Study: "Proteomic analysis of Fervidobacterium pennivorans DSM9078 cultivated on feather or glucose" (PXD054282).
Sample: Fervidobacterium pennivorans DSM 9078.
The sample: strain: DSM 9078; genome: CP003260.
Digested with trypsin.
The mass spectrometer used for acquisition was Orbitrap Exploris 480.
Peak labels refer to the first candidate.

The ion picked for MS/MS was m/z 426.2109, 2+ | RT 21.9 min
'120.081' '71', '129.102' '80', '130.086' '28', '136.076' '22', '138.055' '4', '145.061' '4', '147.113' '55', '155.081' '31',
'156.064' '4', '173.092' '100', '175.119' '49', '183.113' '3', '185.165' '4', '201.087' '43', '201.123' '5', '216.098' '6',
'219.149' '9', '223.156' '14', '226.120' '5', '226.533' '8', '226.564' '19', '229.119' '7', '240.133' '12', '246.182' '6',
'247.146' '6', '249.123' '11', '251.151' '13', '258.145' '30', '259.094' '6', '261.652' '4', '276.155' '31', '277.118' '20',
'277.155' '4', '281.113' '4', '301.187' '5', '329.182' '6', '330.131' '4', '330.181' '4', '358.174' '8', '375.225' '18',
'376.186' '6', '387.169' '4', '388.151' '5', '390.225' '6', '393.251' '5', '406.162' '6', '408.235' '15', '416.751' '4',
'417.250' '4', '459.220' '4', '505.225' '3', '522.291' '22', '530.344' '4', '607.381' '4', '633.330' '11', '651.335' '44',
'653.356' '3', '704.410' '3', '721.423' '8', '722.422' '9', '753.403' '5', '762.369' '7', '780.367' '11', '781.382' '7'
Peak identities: y1 +K (147.113) | y2 +E (276.155) | y3 +V (375.225) | y4 +F (522.291) | y4^2+ (261.652) | y5 +E (651.335) | b2 +AE (201.087) | b3 +E (330.131) | y1-H2O (129.102) | y1-NH3 (130.086) | y2-H2O (258.145) | y5-H2O (633.330) | y6-H2O (762.369) | a2 (173.092) | internal VE-CO (201.123) | internal FV-CO (219.149) | internal VE (229.119) | internal FV (247.146) | internal EF-CO (249.123) | internal EE (259.094) | internal EF (277.118) | internal EFV-H2O (358.174) | internal EFV (376.186) | internal EEF-H2O (388.151) | internal EEF (406.162) | internal EEFV (505.225) | imm. F (120.081)
Candidate sequences:
- AEEFVEK (confident, 99%)
Formula: C38H58N8O14 | Calculated monoisotopic mass: 850.4072 Da | Error: -0.0 ppm | Matched intensity: 66% | Species: Fervidobacterium pennivorans | Measured neutral mass: 850.407 Da | Residues the ladder does not order: A1-E2